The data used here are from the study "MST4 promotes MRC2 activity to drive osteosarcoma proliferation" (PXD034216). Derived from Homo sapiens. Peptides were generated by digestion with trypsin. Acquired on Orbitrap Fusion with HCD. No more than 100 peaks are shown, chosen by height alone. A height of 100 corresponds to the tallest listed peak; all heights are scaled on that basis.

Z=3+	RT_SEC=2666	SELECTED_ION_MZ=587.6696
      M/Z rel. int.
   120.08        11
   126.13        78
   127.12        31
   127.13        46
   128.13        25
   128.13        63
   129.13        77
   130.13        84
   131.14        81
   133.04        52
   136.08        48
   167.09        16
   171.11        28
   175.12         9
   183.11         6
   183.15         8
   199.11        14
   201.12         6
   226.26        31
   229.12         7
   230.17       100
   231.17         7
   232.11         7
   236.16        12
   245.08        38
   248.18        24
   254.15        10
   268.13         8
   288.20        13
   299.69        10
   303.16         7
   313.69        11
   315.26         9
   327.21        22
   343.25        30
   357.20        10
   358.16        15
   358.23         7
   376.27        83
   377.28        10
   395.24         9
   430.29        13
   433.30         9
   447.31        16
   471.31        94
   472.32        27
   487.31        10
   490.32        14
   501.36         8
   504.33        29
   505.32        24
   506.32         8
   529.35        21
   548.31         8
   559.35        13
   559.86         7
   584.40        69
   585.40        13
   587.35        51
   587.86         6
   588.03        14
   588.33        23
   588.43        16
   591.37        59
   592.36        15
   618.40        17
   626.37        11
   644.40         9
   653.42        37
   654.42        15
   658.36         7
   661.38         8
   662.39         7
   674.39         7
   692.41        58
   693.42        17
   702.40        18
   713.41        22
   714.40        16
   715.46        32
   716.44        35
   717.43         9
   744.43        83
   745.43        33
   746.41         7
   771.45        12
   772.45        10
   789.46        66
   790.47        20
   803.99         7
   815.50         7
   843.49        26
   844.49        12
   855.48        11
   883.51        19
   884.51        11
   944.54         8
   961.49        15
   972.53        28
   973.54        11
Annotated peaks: 376.27 y1+, 504.33 y2+, 591.37 y3+, 692.41 y4+, 789.46 y5+, 395.24 y5++, 343.25 b1+, 471.31 b2+, 584.40 b3+, 744.43 b4+, 843.49 b5+, 972.53 b6+, 487.31 y2-NH3+, 771.45 y5-H2O+, 315.26 a1+, 815.50 a5+, 944.54 a6+, 133.04 C(cam) immonium, 230.17 tag ion, 126.13 reporter, 127.12 reporter, 127.13 reporter, 128.13 reporter, 128.13 reporter, 129.13 reporter, 130.13 reporter, 131.14 reporter, 231.17 tag ion isotope, 377.28 y1+ isotope, 472.32 b2+ isotope, 585.40 b3+ isotope, 592.36 y3+ isotope, 693.42 y4+ isotope, 745.43 b4+ isotope, 772.45 y5-H2O+ isotope, 790.47 y5+ isotope, 973.54 b6+ isotope
Best candidate: [TMT6plex]-LQIC[Carbamidomethyl]VEPTSQK[TMT6plex] (99%)
Modifications: a TMT 6/10/11-plex tag on the N-terminus, carbamidomethylation on C4 and a TMT 6/10/11-plex tag on K11
Mass error: -2.2 ppm
Bonds covered: 10 of 10
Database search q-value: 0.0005
Organism: Homo sapiens
Neutral mass: 1759.987 Da